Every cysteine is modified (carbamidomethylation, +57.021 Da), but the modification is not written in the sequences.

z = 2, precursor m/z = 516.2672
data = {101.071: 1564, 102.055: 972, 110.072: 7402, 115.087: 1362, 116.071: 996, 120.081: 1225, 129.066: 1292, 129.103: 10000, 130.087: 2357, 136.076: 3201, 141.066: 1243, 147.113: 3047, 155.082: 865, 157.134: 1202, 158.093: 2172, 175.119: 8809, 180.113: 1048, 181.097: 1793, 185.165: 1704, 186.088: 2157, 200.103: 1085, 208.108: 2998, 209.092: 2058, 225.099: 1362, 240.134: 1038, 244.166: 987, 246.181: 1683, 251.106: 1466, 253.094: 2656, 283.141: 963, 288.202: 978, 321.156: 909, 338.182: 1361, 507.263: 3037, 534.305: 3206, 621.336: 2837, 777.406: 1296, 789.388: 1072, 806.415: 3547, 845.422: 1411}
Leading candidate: QPGQSPVYR 0.99
PTMs: none
Molecular formula: C45H70N14O14
Monoisotopic mass: 1030.5196 Da
Precursor mass error: +0.2 ppm
Intensity explained: 45%
Bonds covered: 6 of 8
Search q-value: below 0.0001
From protein: AMP-dependent synthetase/ligase domain-containing protein (NCU01170, Q1K863)
Taxon: Neurospora crassa
Observed mass: 1030.520 Da
Ions assigned:
y1 175.119
y2 338.182
y4 534.305
y5 621.336
y7 806.415
b3 283.141
y1-NH3 158.093
y2-NH3 321.156
y7-NH3 789.388
b2-H2O 208.108
b2-NH3 209.092
a1 101.071
parent-H2O^2 507.263
internal PG 155.082
internal GQ 186.088
Y immonium 136.076

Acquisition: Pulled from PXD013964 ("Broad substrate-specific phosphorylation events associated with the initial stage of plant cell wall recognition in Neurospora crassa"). Organism(s): Neurospora crassa. Conditions of this sample: strain: FGSC 2489; genotype: wild type; medium: Vogel's salts, pre-grown on 2% sucrose; treatment: D-galacturonic acid + L-rhamnose; dose: 1 mM each; time: 2 minute. Digestion: trypsin. Which instrument? Q Exactive.